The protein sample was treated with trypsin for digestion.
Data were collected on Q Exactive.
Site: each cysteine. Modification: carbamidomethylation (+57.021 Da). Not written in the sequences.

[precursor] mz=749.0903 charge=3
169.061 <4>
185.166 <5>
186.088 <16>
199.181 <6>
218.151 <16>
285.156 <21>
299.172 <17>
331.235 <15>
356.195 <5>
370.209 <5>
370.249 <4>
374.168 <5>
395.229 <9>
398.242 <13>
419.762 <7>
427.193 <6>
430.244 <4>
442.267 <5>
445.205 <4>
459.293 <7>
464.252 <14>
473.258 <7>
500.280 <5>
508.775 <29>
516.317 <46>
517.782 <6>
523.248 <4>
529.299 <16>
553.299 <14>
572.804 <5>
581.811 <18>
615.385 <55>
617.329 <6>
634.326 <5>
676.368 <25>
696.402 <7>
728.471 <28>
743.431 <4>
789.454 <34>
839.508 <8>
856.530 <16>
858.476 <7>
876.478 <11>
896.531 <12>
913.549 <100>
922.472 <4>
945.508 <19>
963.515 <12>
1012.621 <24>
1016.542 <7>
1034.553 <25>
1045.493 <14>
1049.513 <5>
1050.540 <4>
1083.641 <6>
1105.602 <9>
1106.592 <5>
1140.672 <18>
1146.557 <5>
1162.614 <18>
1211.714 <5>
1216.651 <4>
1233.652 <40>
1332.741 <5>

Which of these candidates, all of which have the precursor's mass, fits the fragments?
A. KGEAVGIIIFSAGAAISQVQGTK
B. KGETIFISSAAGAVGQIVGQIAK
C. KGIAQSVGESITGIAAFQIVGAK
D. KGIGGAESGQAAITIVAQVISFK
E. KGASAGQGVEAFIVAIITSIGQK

Option: B; peptide: KGETIFISSAAGAVGQIVGQIAK. Matched b and y ions: 0 for A, 25 for B, 3 for C, 2 for D and 1 for E.

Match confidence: 99%
Annotation:
| m/z | ion |
|---|---|
| 186.088 | int GQ |
| 218.151 | y2 |
| 285.156 | int VGQ |
| 299.172 | int GQI |
| 331.235 | y3 |
| 356.195 | int AVGQ |
| 370.209 | int GQIA |
| 395.229 | b7++ |
| 398.242 | int VGQI |
| 442.267 | y4-NH3 |
| 459.293 | y4 |
| 473.258 | b9-H2O++ |
| 508.775 | b10-H2O++ |
| 516.317 | y5 |
| 517.782 | b10++ |
| 529.299 | b5 |
| 553.299 | b11++ |
| 572.804 | b12-H2O++ |
| 581.811 | b12++ |
| 615.385 | y6 |
| 617.329 | b13++ |
| 676.368 | b6 |
| 728.471 | y7 |
| 789.454 | b7 |
| 839.508 | y8-NH3 |
| 856.530 | y8 |
| 858.476 | b8-H2O |
| 876.478 | b8 |
| 896.531 | y9-NH3 |
| 913.549 | y9 |
| 945.508 | b9-H2O |
| 963.515 | b9 |
| 1012.621 | y10 |
| 1016.542 | b10-H2O |
| 1034.553 | b10 |
| 1105.602 | b11 |
| 1140.672 | y12 |
| 1162.614 | b12 |
| 1211.714 | y13 |
| 1233.652 | b13 |